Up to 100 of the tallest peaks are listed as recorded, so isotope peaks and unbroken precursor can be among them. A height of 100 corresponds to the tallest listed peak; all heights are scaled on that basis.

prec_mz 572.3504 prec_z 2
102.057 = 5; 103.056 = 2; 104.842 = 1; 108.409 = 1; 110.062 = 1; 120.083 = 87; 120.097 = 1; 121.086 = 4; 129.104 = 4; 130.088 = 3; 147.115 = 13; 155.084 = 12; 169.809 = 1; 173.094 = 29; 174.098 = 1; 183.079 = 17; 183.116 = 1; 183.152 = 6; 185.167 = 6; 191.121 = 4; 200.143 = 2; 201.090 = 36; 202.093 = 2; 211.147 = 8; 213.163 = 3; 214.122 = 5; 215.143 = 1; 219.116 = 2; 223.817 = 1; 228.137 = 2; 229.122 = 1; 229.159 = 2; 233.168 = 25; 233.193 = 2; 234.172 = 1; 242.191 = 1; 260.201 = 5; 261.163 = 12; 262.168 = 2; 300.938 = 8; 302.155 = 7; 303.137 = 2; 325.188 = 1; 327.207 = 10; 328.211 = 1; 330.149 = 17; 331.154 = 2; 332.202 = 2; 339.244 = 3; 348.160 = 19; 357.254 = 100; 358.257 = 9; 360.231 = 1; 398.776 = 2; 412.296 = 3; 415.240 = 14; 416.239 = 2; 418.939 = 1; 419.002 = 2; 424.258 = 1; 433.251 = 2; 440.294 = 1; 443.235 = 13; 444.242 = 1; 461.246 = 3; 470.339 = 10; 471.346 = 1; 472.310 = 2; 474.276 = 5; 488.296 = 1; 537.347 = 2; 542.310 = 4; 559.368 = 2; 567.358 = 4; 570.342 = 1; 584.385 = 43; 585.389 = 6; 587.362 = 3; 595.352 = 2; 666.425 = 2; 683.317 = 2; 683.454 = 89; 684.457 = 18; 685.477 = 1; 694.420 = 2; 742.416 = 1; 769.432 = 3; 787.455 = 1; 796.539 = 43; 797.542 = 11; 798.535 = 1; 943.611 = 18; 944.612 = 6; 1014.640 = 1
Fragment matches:
y3: 357.254
y6: 683.454
F immonium: 120.083
y5: 584.385
y7: 796.539
b2: 201.090
a2: 173.094
int(FL-CO): 233.168
b3: 348.160
y8: 943.611
y6 M+1: 684.457
b3-H2O: 330.149
b2-H2O: 183.079
y1: 147.115
b4-H2O: 443.235
int(FL): 261.163
y7 M+1: 797.542
y4: 470.339
int(LVN): 327.207
y3 M+1: 358.257
int(IP): 211.147
y8 M+1: 944.612
y5 M+1: 585.389
int(LV-CO): 185.167
int(IP-CO): 183.152
y2: 260.201
int(VN): 214.122
int(FLVN): 474.276
a1: 102.057
y1-H2O: 129.104
y5-NH3: 567.358
int(AF-CO): 191.121
F immonium M+1: 121.086
y1-NH3: 130.088
y3-H2O: 339.244
int(LV): 213.163
b4: 461.246
b7-H2O: 769.432
int(NI-CO): 200.143
int(NI): 228.137
int(AF): 219.116
y6-NH3: 666.425
y8++: 472.310
a4: 433.251
b2 M+1: 202.093
b3-H2O M+1: 331.154
int(AFL): 332.202
y7++: 398.776
int(FL) M+1: 262.168
int(FL-CO) M+1: 234.172
a2 M+1: 174.098
int(LVN) M+1: 328.211
y9: 1014.640
int(VNIP): 424.258
int(LVNI): 440.294
b4-H2O M+1: 444.242
y4 M+1: 471.346
int(FLV): 360.231
y2-H2O: 242.191
Ranked matches:
* EAFLVNIPLK (near certain, 99%)
Formula: C55H90N12O14 | Mass error: +14.2 ppm | Cleavages seen: 9 of 9 | Protein match: Sugar-phosphatase (CKN69_08845, A0A7Z8CZP3) | Residues: 129-138 | Species: Carnobacterium divergens | Neutral mass: 1142.686 Da | Order not shown by the fragments: none

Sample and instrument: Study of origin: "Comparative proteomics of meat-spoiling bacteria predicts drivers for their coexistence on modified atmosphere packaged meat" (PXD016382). Sample conditions: material: bacterial cells; medium: meat simulation medium; time: exponential growth phase. Cleaved with trypsin. Mass spectrometer: Q Exactive HF-X. Fragmentation method: HCD.